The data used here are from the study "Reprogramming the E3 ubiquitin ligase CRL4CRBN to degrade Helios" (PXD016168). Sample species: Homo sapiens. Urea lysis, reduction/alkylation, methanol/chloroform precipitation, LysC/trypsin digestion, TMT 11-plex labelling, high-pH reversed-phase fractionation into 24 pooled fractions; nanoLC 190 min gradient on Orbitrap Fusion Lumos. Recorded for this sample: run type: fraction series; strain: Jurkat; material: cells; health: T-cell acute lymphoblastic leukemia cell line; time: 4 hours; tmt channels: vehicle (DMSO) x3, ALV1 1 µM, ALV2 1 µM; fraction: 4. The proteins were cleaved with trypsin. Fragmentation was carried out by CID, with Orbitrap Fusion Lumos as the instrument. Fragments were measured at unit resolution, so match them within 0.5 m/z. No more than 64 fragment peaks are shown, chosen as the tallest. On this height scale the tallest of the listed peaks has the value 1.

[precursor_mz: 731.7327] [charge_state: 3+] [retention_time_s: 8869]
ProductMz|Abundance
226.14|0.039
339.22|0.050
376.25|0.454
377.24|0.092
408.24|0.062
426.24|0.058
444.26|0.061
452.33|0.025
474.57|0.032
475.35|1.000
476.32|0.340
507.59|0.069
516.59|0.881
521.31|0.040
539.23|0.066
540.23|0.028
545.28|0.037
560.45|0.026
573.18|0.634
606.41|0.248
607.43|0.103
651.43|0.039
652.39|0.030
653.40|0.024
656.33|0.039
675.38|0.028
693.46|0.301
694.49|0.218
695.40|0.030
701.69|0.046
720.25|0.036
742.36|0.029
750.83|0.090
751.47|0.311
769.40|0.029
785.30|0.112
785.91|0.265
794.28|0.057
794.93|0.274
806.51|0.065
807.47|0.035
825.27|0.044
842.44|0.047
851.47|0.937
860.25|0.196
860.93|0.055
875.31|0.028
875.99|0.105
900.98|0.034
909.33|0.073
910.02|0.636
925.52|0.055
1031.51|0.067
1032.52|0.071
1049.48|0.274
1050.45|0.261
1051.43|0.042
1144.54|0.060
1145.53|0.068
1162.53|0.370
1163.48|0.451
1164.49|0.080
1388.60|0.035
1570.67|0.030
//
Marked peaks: y1 at 376.25, y1+i at 377.24, b5-H2O at 426.24, b5 at 444.26, y2 at 475.35, y2+i at 476.32, y7^2 or b11-H2O^2 at 516.59, b6 at 545.28, y8^2 or b12-H2O^2 at 573.18, y3 at 606.41, y3+i at 607.43, y4-H2O at 675.38, y4 at 693.46, y11^2 at 701.69, b15^2 at 750.83, b16-H2O^2 at 785.30, y5 at 806.51, y5+i at 807.47, b17^2 at 860.25, b11 at 1049.48, b12-H2O at 1144.54, b12 at 1162.53
What it could be: {"TSGVVTSC[+57.0215]TGVLPQLSMVK[+229.1629]": 0.99}
Chemical formula: C91[13C]4H166N23[15N]O30S2; Calculated mass: 2192.1748 Da; Mass error: +0.7 ppm; Share of listed intensity explained: 53%; Protein: DNA replication licensing factor MCM2 (MCM2, P49736); Position in protein: 308-326; Taxon: Homo sapiens; Measured neutral mass: 2192.176 Da